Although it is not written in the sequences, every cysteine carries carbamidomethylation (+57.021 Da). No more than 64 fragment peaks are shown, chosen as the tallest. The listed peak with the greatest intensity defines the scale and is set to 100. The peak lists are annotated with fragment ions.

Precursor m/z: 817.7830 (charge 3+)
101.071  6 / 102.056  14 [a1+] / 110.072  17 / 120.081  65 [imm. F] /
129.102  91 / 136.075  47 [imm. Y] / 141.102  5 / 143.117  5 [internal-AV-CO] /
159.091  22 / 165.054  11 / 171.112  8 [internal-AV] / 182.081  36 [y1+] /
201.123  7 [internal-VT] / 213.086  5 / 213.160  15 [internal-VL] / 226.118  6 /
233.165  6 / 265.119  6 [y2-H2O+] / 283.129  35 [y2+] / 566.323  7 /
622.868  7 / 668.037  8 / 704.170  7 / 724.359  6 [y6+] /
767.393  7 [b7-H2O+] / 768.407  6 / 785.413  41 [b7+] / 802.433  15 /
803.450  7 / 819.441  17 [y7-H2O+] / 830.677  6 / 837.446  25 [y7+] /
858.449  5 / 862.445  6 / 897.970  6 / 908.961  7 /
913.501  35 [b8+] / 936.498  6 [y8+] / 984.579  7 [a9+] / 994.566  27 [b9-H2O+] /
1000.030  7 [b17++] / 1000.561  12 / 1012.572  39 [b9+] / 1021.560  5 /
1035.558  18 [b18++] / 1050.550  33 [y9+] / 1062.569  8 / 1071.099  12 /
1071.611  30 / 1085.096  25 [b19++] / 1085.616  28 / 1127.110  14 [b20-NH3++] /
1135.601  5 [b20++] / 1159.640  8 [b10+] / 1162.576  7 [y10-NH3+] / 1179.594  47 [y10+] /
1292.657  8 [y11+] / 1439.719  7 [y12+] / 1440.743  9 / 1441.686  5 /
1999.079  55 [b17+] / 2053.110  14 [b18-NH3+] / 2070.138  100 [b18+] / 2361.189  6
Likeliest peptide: EETRGVLKVFLENVIRDAVTY (high)
Theoretical neutral mass: 2450.3169 Da | Explained intensity: 68% | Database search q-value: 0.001 | Observed mass: 2450.327 Da | Residues whose order the peaks leave open: E1-L7, R16-D17

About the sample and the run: Species sampled: Mus musculus. Recorded for this sample: extract: 80% acetonitrile supernatant, HLB solid phase extraction, reduced and alkylated peptides. Enzyme field: none; sample not digested. The peptides were measured on Q Exactive.